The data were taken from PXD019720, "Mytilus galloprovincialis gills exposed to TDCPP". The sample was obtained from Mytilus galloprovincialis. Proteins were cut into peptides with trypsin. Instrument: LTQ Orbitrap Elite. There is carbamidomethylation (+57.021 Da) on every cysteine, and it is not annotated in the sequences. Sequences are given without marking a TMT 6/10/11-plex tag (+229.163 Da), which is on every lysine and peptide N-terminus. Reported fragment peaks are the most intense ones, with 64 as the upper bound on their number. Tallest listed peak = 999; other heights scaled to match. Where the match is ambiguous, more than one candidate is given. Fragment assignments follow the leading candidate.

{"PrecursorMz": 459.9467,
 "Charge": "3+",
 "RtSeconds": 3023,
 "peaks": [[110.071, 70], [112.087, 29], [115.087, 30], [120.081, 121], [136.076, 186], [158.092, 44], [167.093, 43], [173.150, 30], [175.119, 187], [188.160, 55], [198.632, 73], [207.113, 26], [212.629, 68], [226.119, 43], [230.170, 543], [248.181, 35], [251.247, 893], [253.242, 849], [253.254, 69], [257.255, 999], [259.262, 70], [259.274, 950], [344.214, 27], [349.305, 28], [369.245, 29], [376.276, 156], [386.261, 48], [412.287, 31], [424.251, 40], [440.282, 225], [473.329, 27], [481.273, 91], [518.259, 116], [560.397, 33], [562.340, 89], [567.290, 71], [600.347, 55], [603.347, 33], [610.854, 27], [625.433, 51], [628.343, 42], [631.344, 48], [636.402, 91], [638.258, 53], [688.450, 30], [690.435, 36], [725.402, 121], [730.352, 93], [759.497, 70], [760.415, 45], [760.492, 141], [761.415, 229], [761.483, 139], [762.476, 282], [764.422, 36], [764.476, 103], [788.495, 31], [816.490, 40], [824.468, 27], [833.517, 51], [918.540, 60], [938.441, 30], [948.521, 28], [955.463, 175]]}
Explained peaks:
y3 562.340
y4 725.402
y5 824.468
b5 816.490
b2-NH3 440.282
b4-NH3 636.402
a5 788.495
R-NH3 immonium 112.087
Y immonium 136.076
whole tag 230.170
Leading candidate: RAPVYKGE (prob. 90%)
Chemical formula: C57[13C]8H106N14[15N]2O16 | Theoretical neutral mass: 1376.8182 Da | Intensity explained: 16% | Backbone bonds with an ion: 3 of 7 | Precursor neutral mass: 1376.818 Da | Order not shown by the fragments: R1-P3, K6-E8